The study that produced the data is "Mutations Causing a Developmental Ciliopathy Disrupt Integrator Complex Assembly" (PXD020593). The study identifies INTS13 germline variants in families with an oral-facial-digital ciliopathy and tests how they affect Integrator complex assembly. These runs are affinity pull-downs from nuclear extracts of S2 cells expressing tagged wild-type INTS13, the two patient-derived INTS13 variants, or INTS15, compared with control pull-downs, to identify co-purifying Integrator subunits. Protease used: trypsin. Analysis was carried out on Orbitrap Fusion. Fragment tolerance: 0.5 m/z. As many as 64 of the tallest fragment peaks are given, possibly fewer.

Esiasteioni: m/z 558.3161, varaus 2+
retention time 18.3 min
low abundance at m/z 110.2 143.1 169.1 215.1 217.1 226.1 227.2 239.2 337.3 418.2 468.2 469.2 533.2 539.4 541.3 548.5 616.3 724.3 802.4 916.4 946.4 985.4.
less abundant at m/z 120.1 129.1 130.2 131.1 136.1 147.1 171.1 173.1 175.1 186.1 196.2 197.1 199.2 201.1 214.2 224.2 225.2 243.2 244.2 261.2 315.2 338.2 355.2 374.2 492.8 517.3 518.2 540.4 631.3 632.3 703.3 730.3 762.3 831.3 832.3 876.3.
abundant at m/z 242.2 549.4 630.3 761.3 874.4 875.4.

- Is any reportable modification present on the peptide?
  Negative.

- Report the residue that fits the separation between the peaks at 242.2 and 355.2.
  Taking the difference yields 113.0, in agreement with leucine or isoleucine (L/I), residue mass 113.1.

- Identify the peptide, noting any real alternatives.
  QLLMAGQINK
ID confidence: 99%

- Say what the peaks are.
  m/z 874.4: y8
m/z 549.4: p-H2O²⁺
m/z 761.3: y7
m/z 630.3: y6
m/z 242.2: b2
m/z 875.4: y8 M+1
m/z 129.1: y1-H2O
m/z 214.2: a2
m/z 338.2: b3-NH3
m/z 147.1: y1
m/z 261.2: y2
m/z 762.3: y7 M+1
m/z 225.2: b2-NH3
m/z 355.2: b3
m/z 224.2: b2-H2O
m/z 631.3: y6 M+1
m/z 374.2: y3
m/z 724.3: b7-H2O
m/z 337.3: b3-H2O
m/z 469.2: b4-NH3
m/z 468.2: b4-H2O

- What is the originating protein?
  Enhancer of mRNA-decapping protein 4 homolog (Ge-1, Q9VKK1, Drosophila melanogaster), residues 1224 to 1233.

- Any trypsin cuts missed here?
  No missed sites.